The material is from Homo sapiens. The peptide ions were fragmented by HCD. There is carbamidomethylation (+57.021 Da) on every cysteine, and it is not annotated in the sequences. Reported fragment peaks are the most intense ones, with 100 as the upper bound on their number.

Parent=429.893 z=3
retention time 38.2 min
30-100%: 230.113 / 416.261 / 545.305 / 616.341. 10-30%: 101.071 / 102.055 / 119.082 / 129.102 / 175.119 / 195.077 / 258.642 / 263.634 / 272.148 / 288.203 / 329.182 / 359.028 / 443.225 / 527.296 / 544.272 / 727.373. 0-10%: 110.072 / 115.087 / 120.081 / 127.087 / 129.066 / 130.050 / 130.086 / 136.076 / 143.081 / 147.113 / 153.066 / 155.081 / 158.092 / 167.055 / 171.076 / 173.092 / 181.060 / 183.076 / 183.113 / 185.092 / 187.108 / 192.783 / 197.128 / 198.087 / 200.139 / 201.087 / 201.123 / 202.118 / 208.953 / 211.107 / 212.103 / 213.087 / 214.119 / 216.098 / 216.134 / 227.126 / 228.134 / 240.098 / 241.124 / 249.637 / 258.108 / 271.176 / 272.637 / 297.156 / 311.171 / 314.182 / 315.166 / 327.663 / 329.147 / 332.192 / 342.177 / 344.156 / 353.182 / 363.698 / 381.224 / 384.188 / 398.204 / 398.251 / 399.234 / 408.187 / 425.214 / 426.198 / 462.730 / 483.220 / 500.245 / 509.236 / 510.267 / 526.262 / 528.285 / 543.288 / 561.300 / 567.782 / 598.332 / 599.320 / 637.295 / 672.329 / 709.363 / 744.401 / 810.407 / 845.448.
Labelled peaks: {"y1 +R": 175.119, "y2 +L": 288.203, "y3 +Q": 416.261, "y4 +E": 545.305, "y5 +A": 616.341, "y6 +Q": 744.401, "y7 +T": 845.448, "b2 +TQ": 230.113, "b3 +V": 329.182, "b4 +N": 443.225, "b5 +T": 544.272, "b6 +Q": 672.329, "y1-NH3": 158.092, "y2-NH3": 271.176, "y3-H2O": 398.251, "y3-NH3": 399.234, "y4-H2O": 527.296, "y5-H2O": 598.332, "y5-NH3": 599.320, "y6-NH3": 727.373, "y6-H2O 2+": 363.698, "b2-H2O": 212.103, "b2-NH3": 213.087, "b3-H2O": 311.171, "b4-H2O": 425.214, "b4-NH3": 426.198, "b5-H2O": 526.262, "a2": 202.118, "int AE-CO": 173.092, "int AE-H2O": 183.076, "int NT-H2O": 198.087, "int QV-CO": 200.139, "int AE": 201.087, "int VN": 214.119, "int NT": 216.098, "int QV": 228.134, "int EQ-H2O": 240.098, "int EQ": 258.108, "int VNT-H2O": 297.156, "int VNT": 315.166, "int QAE": 329.147, "int QVN": 342.177, "int NTQ": 344.156, "imm. Q": 101.071, "imm. E": 102.055}
Peptide matches:
#1 TQVNTQAEQLR (near certain, 99%)
Modified residues: none
Formula: C52H90N18O20
Calculated monoisotopic mass: 1286.6579 Da
Share of listed intensity explained: 66%
Bonds covered: 9 of 10
Observed mass: 1286.657 Da
Residues whose order the peaks leave open: T1-Q2